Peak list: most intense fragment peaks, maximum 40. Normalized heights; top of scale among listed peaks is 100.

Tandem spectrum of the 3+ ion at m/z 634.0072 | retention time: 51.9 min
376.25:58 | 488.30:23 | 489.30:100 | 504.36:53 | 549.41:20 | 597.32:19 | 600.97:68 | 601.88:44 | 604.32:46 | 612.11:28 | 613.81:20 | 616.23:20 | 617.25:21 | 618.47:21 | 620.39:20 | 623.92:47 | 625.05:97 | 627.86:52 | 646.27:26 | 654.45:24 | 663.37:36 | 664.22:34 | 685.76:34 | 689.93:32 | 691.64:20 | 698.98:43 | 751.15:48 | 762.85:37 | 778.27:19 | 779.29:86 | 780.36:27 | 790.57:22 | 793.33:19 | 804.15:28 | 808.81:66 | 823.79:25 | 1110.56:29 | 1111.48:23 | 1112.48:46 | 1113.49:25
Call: AATSRYTLNFEAAQK(+229.16)
ID confidence: likely, 70%
Next best: none of these (unlikely, 30%)
Measured neutral mass: 1899.000 Da
Explained peaks:
376.25:58 [y1] | 488.30:23 [?] | 489.30:100 [?] | 504.36:53 [y2] | 549.41:20 [?] | 597.32:19 [?] | 600.97:68 [?] | 601.88:44 [?] | 604.32:46 [?] | 612.11:28 [?] | 613.81:20 [?] | 616.23:20 [?] | 617.25:21 [?] | 618.47:21 [?] | 620.39:20 [?] | 623.92:47 [?] | 625.05:97 [?] | 627.86:52 [b11^2] | 646.27:26 [y4] | 654.45:24 [b12-H2O^2] | 663.37:36 [b12^2] | 664.22:34 [?] | 685.76:34 [?] | 689.93:32 [b13-H2O^2] | 691.64:20 [?] | 698.98:43 [b13^2] | 751.15:48 [b7] | 762.85:37 [b14^2] | 778.27:19 [?] | 779.29:86 [?] | 780.36:27 [?] | 790.57:22 [?] | 793.33:19 [?] | 804.15:28 [?] | 808.81:66 [?] | 823.79:25 [?] | 1110.56:29 [?] | 1111.48:23 [?] | 1112.48:46 [?] | 1113.49:25 [?]

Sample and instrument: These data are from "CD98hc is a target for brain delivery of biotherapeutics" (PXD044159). This sample is of Homo sapiens origin. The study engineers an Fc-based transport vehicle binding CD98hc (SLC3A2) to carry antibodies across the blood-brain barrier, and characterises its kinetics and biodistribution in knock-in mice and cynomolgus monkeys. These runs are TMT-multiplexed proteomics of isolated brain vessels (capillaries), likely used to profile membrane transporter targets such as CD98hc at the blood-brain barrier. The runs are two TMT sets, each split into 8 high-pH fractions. The digestion used trypsin. Acquired on Orbitrap Fusion with CID. Expect fragment mass errors of up to 0.5 m/z.